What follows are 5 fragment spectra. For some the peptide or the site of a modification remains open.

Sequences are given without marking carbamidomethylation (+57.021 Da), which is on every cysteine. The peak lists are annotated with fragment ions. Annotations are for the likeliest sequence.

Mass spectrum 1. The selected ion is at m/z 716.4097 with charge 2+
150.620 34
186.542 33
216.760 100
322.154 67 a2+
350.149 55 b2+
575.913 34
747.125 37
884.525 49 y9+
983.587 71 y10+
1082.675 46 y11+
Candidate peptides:
1) WYVVGLAGNAILR (confidence 90%)
Modified residues: none
Chemical formula: C68H106N18O16
Precursor error: +1.0 ppm
Intensity explained: 55%
Backbone bonds with an ion: 3 of 12
Protein's organism: Homo sapiens

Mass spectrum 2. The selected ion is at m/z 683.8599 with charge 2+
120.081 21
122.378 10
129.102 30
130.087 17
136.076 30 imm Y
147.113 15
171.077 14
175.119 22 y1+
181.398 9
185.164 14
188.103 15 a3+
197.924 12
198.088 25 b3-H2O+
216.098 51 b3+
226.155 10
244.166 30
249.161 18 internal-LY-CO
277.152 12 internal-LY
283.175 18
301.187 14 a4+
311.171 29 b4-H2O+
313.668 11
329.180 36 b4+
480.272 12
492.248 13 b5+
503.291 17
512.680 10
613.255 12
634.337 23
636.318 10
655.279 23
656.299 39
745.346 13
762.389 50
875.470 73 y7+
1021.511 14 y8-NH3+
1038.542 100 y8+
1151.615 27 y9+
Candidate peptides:
1) GTGLYELWKSGR (confidence 80%)
2) GTGLYLEWKSGR (confidence 10%)

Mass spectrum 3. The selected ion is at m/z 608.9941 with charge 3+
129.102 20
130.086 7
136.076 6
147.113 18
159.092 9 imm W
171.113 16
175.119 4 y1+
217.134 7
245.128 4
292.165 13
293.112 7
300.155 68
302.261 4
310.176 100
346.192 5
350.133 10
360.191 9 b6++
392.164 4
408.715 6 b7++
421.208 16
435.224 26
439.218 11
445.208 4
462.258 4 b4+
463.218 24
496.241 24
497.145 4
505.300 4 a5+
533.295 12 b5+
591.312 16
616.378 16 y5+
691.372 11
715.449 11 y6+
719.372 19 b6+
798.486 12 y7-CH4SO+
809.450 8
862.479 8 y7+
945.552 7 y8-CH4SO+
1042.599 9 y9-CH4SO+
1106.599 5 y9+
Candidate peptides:
1) ARPHAWPFM(ox)VSLQLR (confidence 99%)
Modified residues: oxidation on M9
Chemical formula: C84H129N25O19S
Precursor error: -0.7 ppm
Intensity explained: 24%
Backbone bonds with an ion: 8 of 14
Protein's organism: Homo sapiens

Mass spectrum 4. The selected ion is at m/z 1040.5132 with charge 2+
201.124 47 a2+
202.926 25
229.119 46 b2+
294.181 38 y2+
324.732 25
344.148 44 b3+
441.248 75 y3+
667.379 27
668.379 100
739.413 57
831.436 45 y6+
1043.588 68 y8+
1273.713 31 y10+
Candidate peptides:
1) DLDSQTM(ox)MVLVNYIFFK (confidence 85%)
2) DLDSQTMM(ox)VLVNYIFFK (confidence 5%)
Modified residues: oxidation on M7
Chemical formula: C95H146N20O28S2
Precursor error: +3.0 ppm
Intensity explained: 63%
Backbone bonds with an ion: 7 of 16
Protein's organism: Homo sapiens

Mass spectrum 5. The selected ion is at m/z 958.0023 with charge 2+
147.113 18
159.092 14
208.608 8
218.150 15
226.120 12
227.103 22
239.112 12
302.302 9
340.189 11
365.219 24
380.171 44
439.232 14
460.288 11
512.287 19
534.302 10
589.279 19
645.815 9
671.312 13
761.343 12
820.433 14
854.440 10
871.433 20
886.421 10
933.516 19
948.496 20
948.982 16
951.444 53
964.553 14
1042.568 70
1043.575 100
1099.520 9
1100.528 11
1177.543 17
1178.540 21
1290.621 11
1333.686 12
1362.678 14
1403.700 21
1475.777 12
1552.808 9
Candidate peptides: none found

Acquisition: Biological source: Homo sapiens. Protease: trypsin. Instrument: Q Exactive HF.